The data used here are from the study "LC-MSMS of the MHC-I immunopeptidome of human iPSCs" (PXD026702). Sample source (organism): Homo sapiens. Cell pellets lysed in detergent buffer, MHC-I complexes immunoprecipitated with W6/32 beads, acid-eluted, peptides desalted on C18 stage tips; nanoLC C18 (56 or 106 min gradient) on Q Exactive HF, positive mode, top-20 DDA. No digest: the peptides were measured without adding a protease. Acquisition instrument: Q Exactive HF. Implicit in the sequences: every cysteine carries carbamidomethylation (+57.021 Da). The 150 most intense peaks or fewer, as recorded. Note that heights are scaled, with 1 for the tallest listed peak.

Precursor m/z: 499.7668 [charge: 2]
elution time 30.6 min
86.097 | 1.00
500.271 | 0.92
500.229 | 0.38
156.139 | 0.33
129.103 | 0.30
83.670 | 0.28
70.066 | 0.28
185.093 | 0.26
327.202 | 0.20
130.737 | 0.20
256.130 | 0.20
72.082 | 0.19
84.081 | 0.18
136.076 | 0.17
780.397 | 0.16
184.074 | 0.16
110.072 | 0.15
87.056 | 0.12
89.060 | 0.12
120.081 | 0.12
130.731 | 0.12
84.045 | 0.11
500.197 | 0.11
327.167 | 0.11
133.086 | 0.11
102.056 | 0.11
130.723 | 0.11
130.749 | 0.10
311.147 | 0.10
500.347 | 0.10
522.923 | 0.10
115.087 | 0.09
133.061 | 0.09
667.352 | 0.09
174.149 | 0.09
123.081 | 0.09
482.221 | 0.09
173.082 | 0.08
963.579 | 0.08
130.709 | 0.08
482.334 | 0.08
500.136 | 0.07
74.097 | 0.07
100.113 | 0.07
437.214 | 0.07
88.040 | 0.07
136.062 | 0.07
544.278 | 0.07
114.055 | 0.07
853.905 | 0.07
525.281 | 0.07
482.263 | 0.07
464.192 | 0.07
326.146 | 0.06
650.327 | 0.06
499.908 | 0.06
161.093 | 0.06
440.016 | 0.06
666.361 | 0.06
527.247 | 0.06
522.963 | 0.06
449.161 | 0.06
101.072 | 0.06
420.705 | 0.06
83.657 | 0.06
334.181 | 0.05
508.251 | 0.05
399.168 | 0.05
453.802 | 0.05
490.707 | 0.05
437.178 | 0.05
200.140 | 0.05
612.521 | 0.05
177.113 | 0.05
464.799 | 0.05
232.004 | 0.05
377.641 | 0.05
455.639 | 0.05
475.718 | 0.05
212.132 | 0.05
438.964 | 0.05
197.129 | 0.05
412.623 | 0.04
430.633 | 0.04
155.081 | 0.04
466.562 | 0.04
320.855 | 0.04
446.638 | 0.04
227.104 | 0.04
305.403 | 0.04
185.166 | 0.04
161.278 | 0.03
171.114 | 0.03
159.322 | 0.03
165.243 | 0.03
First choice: [Acetyl]-AAAAKPNNLS (99%)
Chemical formula: C42H71N13O15 | Explained intensity: 25% | Cleavages seen: 7 of 9 | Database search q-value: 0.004 | Protein: Sorbitol dehydrogenase (SORD, Q00796) | Position in protein: 2-11 | Species: Homo sapiens | Neutral mass: 997.519 Da
Labelled peaks:
544.278  y5
114.055  b1 +[Acetyl]-A
185.093  b2 +A
256.130  b3 +A
327.167  b4 +A
666.361  b7 +KPN
780.397  b8 +N
88.040  y1-H2O
527.247  y5-NH3
326.146  internal PNN
70.066  P immonium
84.081  K-NH3 immonium
86.097  L/I immonium
87.056  N immonium